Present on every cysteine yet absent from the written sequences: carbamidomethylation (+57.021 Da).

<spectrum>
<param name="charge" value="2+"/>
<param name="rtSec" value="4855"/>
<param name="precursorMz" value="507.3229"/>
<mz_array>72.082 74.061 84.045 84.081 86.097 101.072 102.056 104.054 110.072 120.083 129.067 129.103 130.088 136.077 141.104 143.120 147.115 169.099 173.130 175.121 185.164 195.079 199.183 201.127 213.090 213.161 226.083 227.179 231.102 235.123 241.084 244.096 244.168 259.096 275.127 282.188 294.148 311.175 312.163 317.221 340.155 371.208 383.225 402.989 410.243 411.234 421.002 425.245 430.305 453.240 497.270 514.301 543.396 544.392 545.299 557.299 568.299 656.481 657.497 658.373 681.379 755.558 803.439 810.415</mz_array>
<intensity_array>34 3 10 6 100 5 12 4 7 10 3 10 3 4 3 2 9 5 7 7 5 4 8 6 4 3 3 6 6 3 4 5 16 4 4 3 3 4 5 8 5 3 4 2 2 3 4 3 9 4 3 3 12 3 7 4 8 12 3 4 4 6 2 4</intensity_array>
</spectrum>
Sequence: EEVLLLGLK
Match confidence: confident
Mods: none
Molecular formula: C47H84N10O14
Monoisotopic mass: 1012.6168 Da
Share of listed intensity explained: 59%
Bond coverage: 6 of 8
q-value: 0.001
Specificity: one end was not made by the enzyme
Annotation:
- Imm-V, 72.082
- Imm-E-H2O, 84.045
- Imm-K-NH3, 84.081
- Imm-L/I, 86.097
- a1, 102.056
- y1-H2O, 129.103
- y1-NH3, 130.088
- y1, 147.115
- internal LL-CO, 199.183
- internal VL, 213.161
- internal LL, 227.179
- a2, 231.102
- b2-H2O, 241.084
- b2, 259.096
- y3, 317.221
- b3-H2O, 340.155
- y4, 430.305
- b4-H2O, 453.240
- y5, 543.396
- y6, 656.481
- y7, 755.558

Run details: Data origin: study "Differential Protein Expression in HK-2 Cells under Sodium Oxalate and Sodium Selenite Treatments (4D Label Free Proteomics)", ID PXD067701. Sample species: Homo sapiens. Sample details: strain: HK-2; material: cells. Peptides were produced with trypsin as the protease. Note that the data were acquired on Q Exactive with HCD fragmentation.